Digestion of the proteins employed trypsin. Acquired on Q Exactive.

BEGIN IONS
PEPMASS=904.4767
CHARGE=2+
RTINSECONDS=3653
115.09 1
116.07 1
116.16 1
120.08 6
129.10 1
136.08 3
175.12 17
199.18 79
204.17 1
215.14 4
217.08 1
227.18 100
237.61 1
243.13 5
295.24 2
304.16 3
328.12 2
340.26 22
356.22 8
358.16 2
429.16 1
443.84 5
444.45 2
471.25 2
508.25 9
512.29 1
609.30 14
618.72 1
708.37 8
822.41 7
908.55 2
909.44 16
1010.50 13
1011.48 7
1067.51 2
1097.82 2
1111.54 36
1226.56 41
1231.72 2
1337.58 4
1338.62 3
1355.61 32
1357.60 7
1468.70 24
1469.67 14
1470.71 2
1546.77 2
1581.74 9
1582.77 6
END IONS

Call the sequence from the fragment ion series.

Taking the precursor at m/z 904.4767 with its charge of 2+, we get a neutral mass of 1806.939 Da.

y series, read from the C-terminus, beginning at water plus a proton (19.018):
y1 175.12: +156.10 = R
y2 304.16: +129.04 = E
y4 508.25: +204.09 = a mass that would fit F + G
y5 609.30: +101.05 = T
y6 708.37: +99.07 = V
y7 822.41: +114.04 = N
y8 909.44: +87.03 = S
y9 1010.50: +101.06 = T
y10 1111.54: +101.04 = T
y11 1226.56: +115.02 = D
y12 1355.61: +129.05 = E
y13 1468.70: +113.09 = L/I
What is left from the last y ion to MH+: 339.25 = a gap that this step does not resolve

b ions in order from the N-terminus, measured from a proton (1.007):
b2 227.18: +226.17 = perhaps L/I + L/I
b3 340.26: +113.08 = L/I

Putting the steps together: [226.17]LLEDTTSNVT[204.09]ER. This is not a full sequence. L stands for leucine or isoleucine, which have the same mass.

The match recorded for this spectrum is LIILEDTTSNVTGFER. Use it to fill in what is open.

The gap of 226.17 is LI, calculated 226.168.
The gap of 204.09 is GF, calculated 204.090.
Whole peptide: calculated 1806.936 Da, measured 1806.939.

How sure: confident, 99%
Interpreted peaks: 227.18 [b2]; 199.18 [a2]; 1226.56 [y11]; 1111.54 [y10]; 1355.61 [y12]; 1468.70 [y13]; 340.26 [b3]; 175.12 [y1]; 909.44 [y8]; 609.30 [y5]; 1010.50 [y9]; 508.25 [y4]; 356.22 [ILE internal]; 708.37 [y6]; 822.41 [y7]; 120.08 [F immonium]; 243.13 [LE internal]; 215.14 [LE-CO internal]; 1337.58 [y12-H2O]; 304.16 [y2]; 471.25 [ILED internal]; 358.16 [LED internal]; 217.08 [DT internal]